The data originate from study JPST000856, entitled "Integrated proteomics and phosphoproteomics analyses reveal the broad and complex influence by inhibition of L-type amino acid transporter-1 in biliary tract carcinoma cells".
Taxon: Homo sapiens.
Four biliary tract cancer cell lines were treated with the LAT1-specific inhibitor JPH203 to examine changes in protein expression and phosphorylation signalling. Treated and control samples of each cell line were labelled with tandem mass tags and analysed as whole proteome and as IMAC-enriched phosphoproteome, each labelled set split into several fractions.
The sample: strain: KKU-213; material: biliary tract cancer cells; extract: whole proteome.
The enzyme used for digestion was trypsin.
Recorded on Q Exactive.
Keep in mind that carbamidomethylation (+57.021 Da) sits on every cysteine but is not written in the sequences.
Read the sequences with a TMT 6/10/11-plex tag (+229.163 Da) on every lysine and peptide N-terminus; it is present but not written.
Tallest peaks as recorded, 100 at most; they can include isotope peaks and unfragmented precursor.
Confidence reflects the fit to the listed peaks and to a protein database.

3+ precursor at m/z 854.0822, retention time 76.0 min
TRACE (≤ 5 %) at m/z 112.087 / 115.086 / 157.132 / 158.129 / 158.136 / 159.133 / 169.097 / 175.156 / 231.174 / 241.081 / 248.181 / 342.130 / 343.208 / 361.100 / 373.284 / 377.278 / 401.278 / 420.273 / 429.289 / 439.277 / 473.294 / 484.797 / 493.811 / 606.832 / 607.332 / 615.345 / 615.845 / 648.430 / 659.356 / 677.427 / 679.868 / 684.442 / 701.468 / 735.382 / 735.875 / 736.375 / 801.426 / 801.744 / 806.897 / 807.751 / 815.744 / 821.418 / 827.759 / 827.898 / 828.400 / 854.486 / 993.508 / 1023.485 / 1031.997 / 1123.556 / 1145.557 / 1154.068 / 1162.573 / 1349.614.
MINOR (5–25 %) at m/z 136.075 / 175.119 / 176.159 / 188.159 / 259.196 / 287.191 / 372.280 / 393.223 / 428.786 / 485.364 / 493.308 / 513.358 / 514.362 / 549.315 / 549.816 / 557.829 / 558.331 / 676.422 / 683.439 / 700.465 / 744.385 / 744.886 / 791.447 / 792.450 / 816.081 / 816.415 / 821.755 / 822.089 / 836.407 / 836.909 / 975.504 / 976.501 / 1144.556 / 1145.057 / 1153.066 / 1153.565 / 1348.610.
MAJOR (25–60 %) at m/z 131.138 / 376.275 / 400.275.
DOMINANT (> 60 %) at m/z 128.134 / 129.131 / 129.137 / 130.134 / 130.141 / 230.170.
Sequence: GLLYDS[Phospho]DEEDEERPARK
Match probability: 99%
Intensity explained: 84% | Backbone bonds with an ion: 13 of 16 | Source protein: DNA replication licensing factor MCM2 (MCM2, P49736) | Taxon: Homo sapiens | Order not fixed by the main ion series: S6-D7, P14-R16
Assignments: 112.09 [Imm-R-NH3], 128.13 [tag reporter], 129.13 [tag reporter], 129.14 [tag reporter], 130.13 [tag reporter], 130.14 [tag reporter], 131.14 [tag reporter], 136.08 [Imm-Y], 169.10 [internal-PA], 230.17 [intact tag], 231.17 [intact tag 13C], 259.20 [a1], 287.19 [b1], 372.28 [a2], 373.28 [a2 13C], 376.28 [y1], 377.28 [y1 13C], 400.28 [b2], 401.28 [b2 13C], 420.27 [y5-NH3++], 428.79 [y5++], 429.29 [y5++ 13C], 484.80 [y6-NH3++], 485.36 [a3], 493.31 [y6++], 493.81 [y6++ 13C], 513.36 [b3], 514.36 [y2-H2O], 549.32 [y7-NH3++], 549.82 [y7-NH3++ 13C], 557.83 [y7++], 558.33 [y7++ 13C], 606.83 [y8-NH3++], 607.33 [y8-NH3++ 13C], 615.35 [y8++], 615.85 [y8++ 13C], 648.43 [a4], 676.42 [b4], 677.43 [b4 13C], 679.87 [y9++], 683.44 [y4-NH3], 684.44 [y4-NH3 13C], 700.47 [y4], 701.47 [y4 13C], 735.38 [y10-H2O++], 735.88 [y10-NH3++], 736.38 [y10-NH3++ 13C], 744.39 [y10++], 744.89 [y10++ 13C], 791.45 [b5], 792.45 [b5 13C], 821.42 [parent-H3PO4+++], 821.76 [parent-H3PO4+++ 13C], 822.09 [parent-H3PO4+++ 13C2], 836.41 [y12-H3PO4++], 836.91 [y12-H3PO4++ 13C], 975.50 [b7-H3PO4], 976.50 [b7-H3PO4 13C], 1032.00 [y15-H3PO4++], 1348.61 [b10-H3PO4], 1349.61 [b10-H3PO4 13C]